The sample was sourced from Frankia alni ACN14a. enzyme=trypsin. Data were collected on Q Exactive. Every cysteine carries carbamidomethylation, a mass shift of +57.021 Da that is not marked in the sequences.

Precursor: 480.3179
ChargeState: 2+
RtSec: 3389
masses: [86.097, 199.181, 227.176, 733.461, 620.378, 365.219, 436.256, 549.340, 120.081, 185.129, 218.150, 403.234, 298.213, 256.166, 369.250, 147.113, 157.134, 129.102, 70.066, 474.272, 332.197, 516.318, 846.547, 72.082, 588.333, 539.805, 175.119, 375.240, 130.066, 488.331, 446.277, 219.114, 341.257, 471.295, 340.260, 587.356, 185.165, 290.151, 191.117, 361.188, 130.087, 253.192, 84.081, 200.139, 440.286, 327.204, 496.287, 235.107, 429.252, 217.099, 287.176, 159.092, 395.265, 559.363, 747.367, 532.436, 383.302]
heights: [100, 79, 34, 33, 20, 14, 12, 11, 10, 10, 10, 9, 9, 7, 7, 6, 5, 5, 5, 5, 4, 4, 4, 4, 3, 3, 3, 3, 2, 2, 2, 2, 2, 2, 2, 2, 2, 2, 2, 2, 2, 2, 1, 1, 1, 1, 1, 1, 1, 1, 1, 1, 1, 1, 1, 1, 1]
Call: LLLALAFAK
Probability: 0.99
Modified residues: none; Formula: C48H82N10O10; Monoisotopic mass: 958.6215 Da; Mass error: -0.3 ppm; Matched intensity: 87%; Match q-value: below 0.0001; Taxon: Frankia alni; Order not fixed by the main ion series: none
Ion assignments: 84.081 -> Imm-K-NH3, 86.097 -> Imm-L/I, 120.081 -> Imm-F, 129.102 -> y1-H2O, 130.087 -> y1-NH3, 147.113 -> y1, 157.134 -> int LA-CO, 185.129 -> int LA, 191.117 -> int AF-CO, 199.181 -> a2, 200.139 -> y2-H2O, 218.150 -> y2, 219.114 -> int AF, 227.176 -> b2, 256.166 -> int ALA, 290.151 -> int AFA, 298.213 -> int LLA, 332.197 -> int LAF, 340.260 -> b3, 365.219 -> y3, 369.250 -> int LALA, 403.234 -> int ALAF, 436.256 -> y4, 549.340 -> y5, 620.378 -> y6, 733.461 -> y7, 846.547 -> y8